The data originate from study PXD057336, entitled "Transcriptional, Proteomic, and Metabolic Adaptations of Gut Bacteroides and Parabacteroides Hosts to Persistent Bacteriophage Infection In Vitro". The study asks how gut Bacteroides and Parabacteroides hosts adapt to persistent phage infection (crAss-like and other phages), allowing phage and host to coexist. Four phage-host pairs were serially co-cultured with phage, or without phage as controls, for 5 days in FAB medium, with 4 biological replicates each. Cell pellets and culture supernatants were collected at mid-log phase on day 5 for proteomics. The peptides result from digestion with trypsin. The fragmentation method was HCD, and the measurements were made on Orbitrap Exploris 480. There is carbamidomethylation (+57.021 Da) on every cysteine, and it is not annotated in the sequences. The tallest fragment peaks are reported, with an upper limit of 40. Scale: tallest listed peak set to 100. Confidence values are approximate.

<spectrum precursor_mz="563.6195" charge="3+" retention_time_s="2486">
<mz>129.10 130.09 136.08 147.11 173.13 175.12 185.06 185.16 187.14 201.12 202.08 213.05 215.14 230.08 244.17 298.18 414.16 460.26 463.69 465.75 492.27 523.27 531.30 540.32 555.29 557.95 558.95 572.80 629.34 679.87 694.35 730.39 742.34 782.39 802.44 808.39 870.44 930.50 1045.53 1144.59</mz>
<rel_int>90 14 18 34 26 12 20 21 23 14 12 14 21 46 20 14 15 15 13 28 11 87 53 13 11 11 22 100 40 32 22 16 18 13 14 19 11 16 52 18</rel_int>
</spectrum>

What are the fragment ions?
147.11 = y1 +K; 802.44 = y7; 930.50 = y9 +GA; 465.75 = y9 2+; 1045.53 = y10 +N(deam); 523.27 = y10 2+; 1144.59 = y11 +V; 572.80 = y11 2+; 629.34 = y12 2+ +I; 679.87 = y13 2+ +T; 730.39 = y14 2+ +T; 230.08 = b2 +DN; 129.10 = y1-H2O; 130.09 = y1-NH3; 213.05 = b2-NH3; 414.16 = b4-H2O; 202.08 = a2; 557.95 = precursor-NH3 3+; 187.14 = TI-CO internal; 215.14 = TI internal

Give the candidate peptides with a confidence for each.
DNTTIVN(deam)GAGDKQNIK
Assignment confidence: 0.99
Lower-ranked matches: n/a

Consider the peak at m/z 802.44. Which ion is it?
The ion at m/z 802.44 is y7, corresponding to the last 7 residues (GDKQNIK), charge 1+.

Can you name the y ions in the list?
y1, y7, y9, y10, y11, y12, y13 and y14.

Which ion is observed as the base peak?
The peak at m/z 572.80 belongs to y11 2+, i.e. the last 11 residues (VNGAGDKQNIK), charge 2+.

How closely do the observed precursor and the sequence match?
Since the calculated m/z is 563.6198, the error works out to -0.6 ppm.